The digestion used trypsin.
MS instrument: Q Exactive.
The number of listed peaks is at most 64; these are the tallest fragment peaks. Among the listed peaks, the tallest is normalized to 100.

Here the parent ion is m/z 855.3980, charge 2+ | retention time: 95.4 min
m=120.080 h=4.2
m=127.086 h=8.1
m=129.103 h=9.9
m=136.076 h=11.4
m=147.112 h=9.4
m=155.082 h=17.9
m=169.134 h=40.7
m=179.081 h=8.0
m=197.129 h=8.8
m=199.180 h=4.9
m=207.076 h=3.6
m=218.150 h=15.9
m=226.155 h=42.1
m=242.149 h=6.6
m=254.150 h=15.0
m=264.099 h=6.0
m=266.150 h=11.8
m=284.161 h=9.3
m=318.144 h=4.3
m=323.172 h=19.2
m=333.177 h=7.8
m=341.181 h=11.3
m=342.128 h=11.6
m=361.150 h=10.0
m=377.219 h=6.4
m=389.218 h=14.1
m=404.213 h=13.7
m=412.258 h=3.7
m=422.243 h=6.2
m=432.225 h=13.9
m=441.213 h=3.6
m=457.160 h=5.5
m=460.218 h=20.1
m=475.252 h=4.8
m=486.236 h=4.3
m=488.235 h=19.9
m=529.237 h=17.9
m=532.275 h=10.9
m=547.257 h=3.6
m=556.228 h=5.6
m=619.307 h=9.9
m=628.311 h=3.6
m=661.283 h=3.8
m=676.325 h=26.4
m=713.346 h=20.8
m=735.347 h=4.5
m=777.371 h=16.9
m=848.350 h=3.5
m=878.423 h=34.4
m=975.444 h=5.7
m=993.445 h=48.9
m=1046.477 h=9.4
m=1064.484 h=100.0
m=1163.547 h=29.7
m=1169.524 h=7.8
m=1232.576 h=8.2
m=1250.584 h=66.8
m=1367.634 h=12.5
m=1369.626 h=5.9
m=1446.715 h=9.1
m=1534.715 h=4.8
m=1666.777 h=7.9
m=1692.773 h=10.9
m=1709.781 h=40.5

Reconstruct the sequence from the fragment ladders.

A precursor at m/z 855.3980 with charge 2+ means a neutral mass of 1708.781 Da.

y ions read from the C-terminal end; the starting point is water plus a proton (19.018):
y1 147.112: +128.094 = K
y2 218.150: +71.038 = A
y3 333.177: +115.027 = D
y4 404.213: +71.036 = A
y5 475.252: +71.039 = A
y6 532.275: +57.023 = G
y7 619.307: +87.032 = S
y8 676.325: +57.018 = G
y9 777.371: +101.046 = T
y10 878.423: +101.052 = T
y11 993.445: +115.022 = D
y12 1064.484: +71.039 = A
y13 1163.547: +99.063 = V
y14 1250.584: +87.037 = S
y16 1446.715: +196.131 = maybe P + V; order not shown
The whole peptide (MH+) lies 263.07 above the last y ion, matching a stretch that the mass alone does not identify

The b series goes from the N-terminus, and its starting value is a proton (1.007):
b1 207.076: +206.069 = Y with the terminal +43.01
b2 264.099: +57.023 = G
b3 361.150: +97.051 = P
b4 460.218: +99.068 = V
b5 547.257: +87.039 = S

[Carbamyl]-YGPVSVADTTGSGAADAK, calculated mass 1708.790 Da, is the peptide that was matched.

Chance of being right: 0.85
Assignments: int GP-CO at 127.086, y1-H2O at 129.103, immonium Y at 136.076, y1 at 147.112, int GP at 155.082, int PV-CO at 169.134, a1 at 179.081, int PV at 197.129, b1 at 207.076, y2 at 218.150, int GPV at 254.150, b2 at 264.099, int PVS-H2O at 266.150, int PVS at 284.161, y3 at 333.177, int GPVS at 341.181, b3 at 361.150, y4 at 404.213, a4 at 432.225, b4 at 460.218, y5 at 475.252, b5-H2O at 529.237, y6 at 532.275, b5 at 547.257, y7 at 619.307, b6-H2O at 628.311, y8 at 676.325, y9 at 777.371, y10 at 878.423, y11-H2O at 975.444, y11 at 993.445, y12-H2O at 1046.477, y12 at 1064.484, y13 at 1163.547, y14-H2O at 1232.576, y14 at 1250.584, y16 at 1446.715